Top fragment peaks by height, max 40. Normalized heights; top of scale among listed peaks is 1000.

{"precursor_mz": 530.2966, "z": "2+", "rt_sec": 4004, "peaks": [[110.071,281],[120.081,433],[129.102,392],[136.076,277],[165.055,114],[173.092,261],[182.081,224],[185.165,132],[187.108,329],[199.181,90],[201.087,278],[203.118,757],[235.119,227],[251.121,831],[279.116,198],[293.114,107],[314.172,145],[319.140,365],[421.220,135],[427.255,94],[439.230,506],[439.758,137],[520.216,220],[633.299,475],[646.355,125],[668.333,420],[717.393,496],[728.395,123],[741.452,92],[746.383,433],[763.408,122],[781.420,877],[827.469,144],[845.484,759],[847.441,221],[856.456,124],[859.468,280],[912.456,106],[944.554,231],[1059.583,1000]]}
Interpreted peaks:
| m/z | ion |
|---|---|
| 182.081 | y(1) |
| 319.140 | y(2) |
| 646.355 | y(5) |
| 717.393 | y(6) |
| 845.484 | y(7) |
| 944.554 | y(8) |
| 741.452 | b(7) |
| 439.758 | b(8)^2 |
| 187.108 | a(2) |
| 1059.583 | p |
| 110.071 | imm H |
| 136.076 | imm Y |
Peptide call: DVKALTLHY (0.99)
Elemental formula: C49H78N12O14
Monoisotopic mass: 1058.5760 Da
Backbone bonds with an ion: 6 of 8
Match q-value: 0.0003
Protein match: Store-operated calcium entry-associated regulatory factor (SARAF, Q96BY9)
Protein positions: 41-49
Residues the ladder does not order: L5-L7
Further peaks fit a co-eluting peptide: AEILLSNHY/2 at m/z 530.28, with b(2) 201.087, b(3) 314.172, b(4) 427.255, y(4) 520.216, y(5) 633.299, y(6) 746.383, y(7) 859.468

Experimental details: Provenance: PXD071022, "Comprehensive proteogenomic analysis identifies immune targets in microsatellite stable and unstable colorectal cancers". The sample is from Homo sapiens. Experimental condition: material: primary tumor tissue (large intestine); clinical group: colorectal adenocarcinoma; extract: HLA class I peptides (W6/32 immunoprecipitation). Was there a digestion step? No, the peptides were measured without protease treatment. Acquisition was done on Orbitrap Ascend.